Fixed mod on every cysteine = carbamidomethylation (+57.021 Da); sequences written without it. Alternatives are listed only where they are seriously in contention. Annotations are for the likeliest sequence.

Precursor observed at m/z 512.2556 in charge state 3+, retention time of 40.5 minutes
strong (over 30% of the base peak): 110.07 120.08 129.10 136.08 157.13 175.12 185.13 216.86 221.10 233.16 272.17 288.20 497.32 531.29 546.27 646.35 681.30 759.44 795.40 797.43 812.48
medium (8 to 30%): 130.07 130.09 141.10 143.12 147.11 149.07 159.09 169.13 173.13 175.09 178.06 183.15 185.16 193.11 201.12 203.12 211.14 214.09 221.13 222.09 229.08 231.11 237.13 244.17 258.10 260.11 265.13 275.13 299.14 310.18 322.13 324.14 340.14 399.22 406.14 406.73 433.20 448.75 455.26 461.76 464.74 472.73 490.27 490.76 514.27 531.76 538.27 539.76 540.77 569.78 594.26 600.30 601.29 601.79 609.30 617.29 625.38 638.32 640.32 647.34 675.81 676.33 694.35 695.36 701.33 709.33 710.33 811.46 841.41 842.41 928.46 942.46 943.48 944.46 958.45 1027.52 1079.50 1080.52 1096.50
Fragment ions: {"y1 +R": 175.12, "y2 +P": 272.17, "y4 +PK": 497.32, "y5 +Q": 625.38, "y7 +GD": 797.43, "y7++": 399.22, "y8 +M(ox)": 944.46, "y8++": 472.73, "y9++ +F": 546.27, "y11++ +MQ": 675.81, "b2 +AL": 185.13, "y9-CH4SO++": 514.27, "y10-H2O++": 601.29, "y10-NH3++": 601.79, "a2": 157.13, "imm F": 120.08}
Rank 1: ALMQFM(ox)GDQPKPR
Match confidence: strong
Alternative assignments: ALM(ox)QFMGDQPKPR (very weak)
Same sequence; the site is what is uncertain.
Modified residues: oxidation on M6 | Chemical formula: C66H107N19O19S2 | Explained intensity: 26% | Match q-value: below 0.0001 | Protein's organism: Mus musculus | Measured neutral mass: 1533.745 Da | Order taken from the database: A1-L2, M3-Q4, G7-D8, P10-K11

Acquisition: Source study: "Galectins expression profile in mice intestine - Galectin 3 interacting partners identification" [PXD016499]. Taxon: Mus musculus. Experimental condition: strain: C57BL/6; material: jejunum enterocytes. Proteins were digested with trypsin. Fragmentation technique: HCD.